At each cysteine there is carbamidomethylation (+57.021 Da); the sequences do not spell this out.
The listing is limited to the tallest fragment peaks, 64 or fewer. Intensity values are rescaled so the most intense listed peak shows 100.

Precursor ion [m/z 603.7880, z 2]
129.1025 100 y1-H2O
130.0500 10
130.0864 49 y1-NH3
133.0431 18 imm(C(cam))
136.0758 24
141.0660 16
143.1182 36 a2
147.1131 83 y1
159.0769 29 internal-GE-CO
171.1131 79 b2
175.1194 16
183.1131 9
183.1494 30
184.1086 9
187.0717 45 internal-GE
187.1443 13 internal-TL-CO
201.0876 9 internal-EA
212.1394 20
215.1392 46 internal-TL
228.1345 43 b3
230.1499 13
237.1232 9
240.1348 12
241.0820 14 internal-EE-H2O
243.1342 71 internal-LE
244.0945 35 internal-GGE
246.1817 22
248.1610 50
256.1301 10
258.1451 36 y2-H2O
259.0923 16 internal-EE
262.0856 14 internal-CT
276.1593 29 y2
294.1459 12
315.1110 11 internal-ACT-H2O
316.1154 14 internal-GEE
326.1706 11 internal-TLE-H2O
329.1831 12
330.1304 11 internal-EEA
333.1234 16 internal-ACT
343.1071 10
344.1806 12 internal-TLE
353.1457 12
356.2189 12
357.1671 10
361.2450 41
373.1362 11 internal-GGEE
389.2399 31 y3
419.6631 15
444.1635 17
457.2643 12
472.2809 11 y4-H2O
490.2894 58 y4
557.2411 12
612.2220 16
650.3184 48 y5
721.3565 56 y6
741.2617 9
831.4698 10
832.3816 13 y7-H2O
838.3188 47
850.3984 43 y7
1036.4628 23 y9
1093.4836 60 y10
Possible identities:
1) LGGEEACTLEK: 0.99
Elemental formula: C49H83N13O20S
Theoretical neutral mass: 1205.5598 Da
Backbone bonds with an ion: 10 of 10
Organism: Treponema denticola
Observed mass: 1205.561 Da

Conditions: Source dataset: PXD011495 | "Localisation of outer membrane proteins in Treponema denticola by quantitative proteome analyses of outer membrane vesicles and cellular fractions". Material from Treponema denticola ATCC 35405 was analysed. Label-free proteomics of Treponema denticola outer membrane vesicles and cellular fractions to localise outer membrane proteins and lipoproteins. Whole cell samples are compared with other fractions across replicates. Sample conditions: strain: ATCC 35405. Proteins were cut into peptides with trypsin. Peptides were fragmented with HCD and the spectra were recorded on Q Exactive.